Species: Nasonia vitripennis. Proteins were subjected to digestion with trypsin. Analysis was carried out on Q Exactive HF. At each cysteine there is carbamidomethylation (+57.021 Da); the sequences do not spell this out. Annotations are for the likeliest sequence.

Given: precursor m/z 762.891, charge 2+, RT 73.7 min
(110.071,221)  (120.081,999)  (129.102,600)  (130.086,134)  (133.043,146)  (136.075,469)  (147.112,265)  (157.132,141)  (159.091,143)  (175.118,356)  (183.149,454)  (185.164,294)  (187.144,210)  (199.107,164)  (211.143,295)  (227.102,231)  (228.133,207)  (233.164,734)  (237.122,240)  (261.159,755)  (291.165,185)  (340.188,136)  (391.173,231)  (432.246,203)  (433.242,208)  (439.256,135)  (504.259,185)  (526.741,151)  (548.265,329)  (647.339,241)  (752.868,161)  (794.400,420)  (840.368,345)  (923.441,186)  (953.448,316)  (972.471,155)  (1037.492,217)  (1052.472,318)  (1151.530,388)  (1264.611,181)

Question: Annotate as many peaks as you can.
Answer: y1+ at 147.112 | y3+ at 291.165 | y5+ at 433.242 | y6+ at 548.265 | y7+ at 647.339 | y8+ at 794.400 | y9+ at 923.441 | y10+ at 1037.492 | y11+ at 1151.530 | y12+ at 1264.611 | b2+ at 261.159 | y1-H2O+ at 129.102 | y1-NH3+ at 130.086 | a2+ at 233.164 | int. IN at 228.133 | Imm-F at 120.081

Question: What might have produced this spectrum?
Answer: LFINNEFVDAASGK
Probability correct: 0.99

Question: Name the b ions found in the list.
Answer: b2.

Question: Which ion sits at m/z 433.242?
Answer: m/z 433.242 is due to y5+, that is, the last 5 residues (AASGK), charge 1+.

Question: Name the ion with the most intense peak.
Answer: m/z 120.081: Imm-F, the immonium ion of phenylalanine.

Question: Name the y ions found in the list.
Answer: y1, y3, y5, y6, y7, y8, y9, y10, y11 and y12.